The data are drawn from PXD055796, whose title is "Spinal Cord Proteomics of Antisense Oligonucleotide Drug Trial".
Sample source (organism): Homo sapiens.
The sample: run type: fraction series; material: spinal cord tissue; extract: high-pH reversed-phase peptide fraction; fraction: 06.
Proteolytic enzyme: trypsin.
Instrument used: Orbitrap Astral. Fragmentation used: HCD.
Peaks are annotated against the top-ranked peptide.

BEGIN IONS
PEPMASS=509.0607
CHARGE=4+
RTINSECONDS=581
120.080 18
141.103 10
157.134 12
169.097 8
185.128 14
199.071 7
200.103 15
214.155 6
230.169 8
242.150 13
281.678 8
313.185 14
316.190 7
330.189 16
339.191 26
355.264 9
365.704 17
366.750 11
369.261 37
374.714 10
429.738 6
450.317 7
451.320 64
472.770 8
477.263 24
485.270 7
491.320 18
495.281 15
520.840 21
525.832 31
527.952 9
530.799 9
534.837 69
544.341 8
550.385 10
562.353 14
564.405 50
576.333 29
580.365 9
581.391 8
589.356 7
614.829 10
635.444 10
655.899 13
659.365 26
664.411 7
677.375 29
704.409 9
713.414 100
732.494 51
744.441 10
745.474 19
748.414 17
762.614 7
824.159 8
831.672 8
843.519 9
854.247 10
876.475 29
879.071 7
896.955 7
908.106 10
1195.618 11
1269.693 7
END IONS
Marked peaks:
  451.320 y1
  564.405 y2
  635.444 y3
  732.494 y4
  366.750 y4++
  477.263 b2
  576.333 b3
  677.375 b4
  748.414 b5
  876.475 b6
  843.519 y5-NH3
  659.365 b4-H2O
  313.185 AQI internal
Call: [+304.2071]-GDVTAQIALQPALK[+304.2071]
How sure: firm
Modifications: a TMTpro tag on the N-terminus and a TMTpro tag on K14
Theoretical neutral mass: 2032.2178 Da
Matched intensity: 33%
Cleavages seen: 9 of 13
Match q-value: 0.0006
Protein's organism: Homo sapiens
Neutral mass: 2032.214 Da